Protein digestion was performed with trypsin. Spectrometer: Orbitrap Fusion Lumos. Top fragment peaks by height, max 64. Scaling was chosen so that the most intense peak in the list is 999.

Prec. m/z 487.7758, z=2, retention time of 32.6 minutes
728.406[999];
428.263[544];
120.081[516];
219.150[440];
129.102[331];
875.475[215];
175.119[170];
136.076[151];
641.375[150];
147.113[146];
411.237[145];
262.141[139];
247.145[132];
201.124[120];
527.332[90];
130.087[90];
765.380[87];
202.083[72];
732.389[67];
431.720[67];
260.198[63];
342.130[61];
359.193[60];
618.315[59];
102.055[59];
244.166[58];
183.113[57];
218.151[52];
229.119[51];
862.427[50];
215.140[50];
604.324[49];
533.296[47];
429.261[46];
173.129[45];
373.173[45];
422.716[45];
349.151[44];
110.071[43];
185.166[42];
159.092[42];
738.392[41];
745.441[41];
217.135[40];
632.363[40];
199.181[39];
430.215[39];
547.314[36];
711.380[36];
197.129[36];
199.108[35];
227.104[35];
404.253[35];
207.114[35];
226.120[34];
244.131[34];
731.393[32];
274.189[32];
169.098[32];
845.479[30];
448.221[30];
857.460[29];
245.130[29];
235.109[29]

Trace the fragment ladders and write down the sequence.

Neutral precursor mass: 973.537 Da, from m/z 487.7758 at charge 2+.

The y series is read from the C-terminus and starts from water plus a proton (19.018):
y1 175.119: +156.101 = R
y2 274.189: +99.070 = V
y4 428.263: +154.074 = possibly G + P (order not shown)
y5 527.332: +99.069 = V
y6 641.375: +114.043 = N
y7 728.406: +87.031 = S
y8 875.475: +147.069 = F
From the last y ion up to MH+: 99.07 = V

The b ladder begins at 1.007 (a proton) and is read from the N-terminus:
b2 247.145: +246.138 = possibly F + V (order not shown)
b4 448.221: +201.076 = possibly N + S (order not shown)

Result: VFSNV[gap 154.074]VR, incomplete where a mass is shown.

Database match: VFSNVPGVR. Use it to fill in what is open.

PG weighs 154.074, for the gap of 154.074.
Whole peptide: calculated 973.535 Da, measured 973.537.

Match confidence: confident
Interpreted peaks: y1 = 175.119, y2 = 274.189, y4 = 428.263, y5 = 527.332, y6 = 641.375, y7 = 728.406, y8 = 875.475, b2 = 247.145, b4 = 448.221, y4-NH3 = 411.237, y7-NH3 = 711.380, y8-H2O = 857.460, a2 = 219.150, internal VP = 197.129, internal SN = 202.083, internal FS-CO = 207.114, internal FS = 235.109, internal FSN = 349.151, immonium F = 120.081